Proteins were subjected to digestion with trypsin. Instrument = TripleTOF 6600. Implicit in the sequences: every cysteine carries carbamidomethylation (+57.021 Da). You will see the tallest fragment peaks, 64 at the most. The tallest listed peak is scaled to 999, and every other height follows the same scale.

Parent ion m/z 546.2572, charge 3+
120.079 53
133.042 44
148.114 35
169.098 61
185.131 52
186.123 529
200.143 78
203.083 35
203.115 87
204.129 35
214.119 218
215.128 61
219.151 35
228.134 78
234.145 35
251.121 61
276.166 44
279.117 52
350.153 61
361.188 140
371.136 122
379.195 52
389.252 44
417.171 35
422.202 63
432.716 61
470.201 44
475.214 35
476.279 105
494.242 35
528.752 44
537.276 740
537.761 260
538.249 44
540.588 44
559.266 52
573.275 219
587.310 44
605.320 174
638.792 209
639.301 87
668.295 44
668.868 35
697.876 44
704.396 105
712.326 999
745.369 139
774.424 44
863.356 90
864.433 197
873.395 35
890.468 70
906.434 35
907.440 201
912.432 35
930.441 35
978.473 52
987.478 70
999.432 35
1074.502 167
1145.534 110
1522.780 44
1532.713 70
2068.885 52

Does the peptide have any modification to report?
Modifications to report: none.

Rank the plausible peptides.
NVFMASGGQSVHGMSK
Certainty: high

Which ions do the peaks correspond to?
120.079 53 immonium F
133.042 44 ?
148.114 35 ?
169.098 61 ?
185.131 52 ?
186.123 529 a2+
200.143 78 ?
203.083 35 internal-MA
203.115 87 ?
204.129 35 ?
214.119 218 b2+
215.128 61 ?
219.151 35 ?
228.134 78 ?
234.145 35 y2+
251.121 61 internal-FM-CO
276.166 44 ?
279.117 52 internal-FM
350.153 61 internal-FMA
361.188 140 b3+
371.136 122 ?
379.195 52 ?
389.252 44 ?
417.171 35 ?
422.202 63 y4+
432.716 61 ?
470.201 44 ?
475.214 35 ?
476.279 105 ?
494.242 35 y10++
528.752 44 y11-H2O++
537.276 740 ?
537.761 260 y11++
538.249 44 ?
540.588 44 precursor-NH3+++
559.266 52 y5+
573.275 219 y12++
587.310 44 ?
605.320 174 ?
638.792 209 y13++
639.301 87 ?
668.295 44 ?
668.868 35 ?
697.876 44 ?
704.396 105 ?
712.326 999 y14++
745.369 139 y7+
774.424 44 ?
863.356 90 ?
864.433 197 ?
873.395 35 ?
890.468 70 ?
906.434 35 ?
907.440 201 ?
912.432 35 y9-H2O+
930.441 35 y9+
978.473 52 ?
987.478 70 y10+
999.432 35 ?
1074.502 167 y11+
1145.534 110 y12+
1522.780 44 ?
1532.713 70 ?
2068.885 52 ?

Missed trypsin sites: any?
Count: 0.

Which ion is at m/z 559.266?
The annotation at m/z 559.266 is y5+, which stands for the last 5 residues (HGMSK), charge 1+.